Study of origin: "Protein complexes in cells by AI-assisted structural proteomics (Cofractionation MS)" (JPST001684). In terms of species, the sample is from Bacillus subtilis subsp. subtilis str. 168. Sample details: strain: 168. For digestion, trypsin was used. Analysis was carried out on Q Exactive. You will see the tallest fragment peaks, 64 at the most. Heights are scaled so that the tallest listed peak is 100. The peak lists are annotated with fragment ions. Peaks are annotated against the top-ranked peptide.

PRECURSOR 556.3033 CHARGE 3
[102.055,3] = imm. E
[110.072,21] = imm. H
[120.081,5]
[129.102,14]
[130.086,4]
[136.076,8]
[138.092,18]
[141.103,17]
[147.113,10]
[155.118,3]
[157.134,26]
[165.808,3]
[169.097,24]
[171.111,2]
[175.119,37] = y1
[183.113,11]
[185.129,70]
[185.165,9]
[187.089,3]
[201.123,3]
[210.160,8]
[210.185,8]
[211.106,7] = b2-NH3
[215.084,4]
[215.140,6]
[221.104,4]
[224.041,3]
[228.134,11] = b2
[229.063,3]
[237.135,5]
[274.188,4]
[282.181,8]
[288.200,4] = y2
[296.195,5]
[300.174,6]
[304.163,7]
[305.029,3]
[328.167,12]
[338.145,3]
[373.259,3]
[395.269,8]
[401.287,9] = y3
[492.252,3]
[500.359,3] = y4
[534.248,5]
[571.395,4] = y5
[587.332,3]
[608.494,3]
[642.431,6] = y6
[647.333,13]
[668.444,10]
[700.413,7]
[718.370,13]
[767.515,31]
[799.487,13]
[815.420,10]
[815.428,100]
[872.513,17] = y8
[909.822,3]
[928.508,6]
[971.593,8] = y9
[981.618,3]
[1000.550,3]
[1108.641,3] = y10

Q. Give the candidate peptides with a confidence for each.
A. LNMAEHVTEAAVIIR (prob. 99%)

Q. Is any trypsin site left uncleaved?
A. Missed sites: 0.